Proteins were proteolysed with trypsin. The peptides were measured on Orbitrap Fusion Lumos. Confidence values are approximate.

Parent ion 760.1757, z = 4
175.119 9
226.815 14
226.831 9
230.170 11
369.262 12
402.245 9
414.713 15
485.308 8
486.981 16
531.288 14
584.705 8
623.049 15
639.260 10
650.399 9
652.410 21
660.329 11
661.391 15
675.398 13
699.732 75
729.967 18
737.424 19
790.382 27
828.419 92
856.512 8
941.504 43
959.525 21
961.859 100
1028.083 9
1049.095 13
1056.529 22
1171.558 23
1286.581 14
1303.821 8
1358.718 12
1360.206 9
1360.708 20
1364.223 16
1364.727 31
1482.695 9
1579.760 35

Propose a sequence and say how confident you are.
(+304.21)-K(+304.21)TMGK(+304.21)PPVDDDIPAEEQVR
Certainty: 99%

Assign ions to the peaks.
175.119 [y1], 369.262 [b1++], 402.245 [y3], 414.713 [y7++], 485.308 [b3++], 486.981 [b5+++], 531.288 [y4], 584.705 [b8+++], 623.049 [b9+++], 639.260 [int. PPVDDD], 660.329 [y5], 661.391 [b10+++], 699.732 [b11+++], 729.967 [b5++], 737.424 [b12+++], 790.382 [y14++], 828.419 [y7], 941.504 [y8], 1049.095 [b11++], 1056.529 [y9], 1171.558 [y10], 1286.581 [y11], 1482.695 [y13], 1579.760 [y14]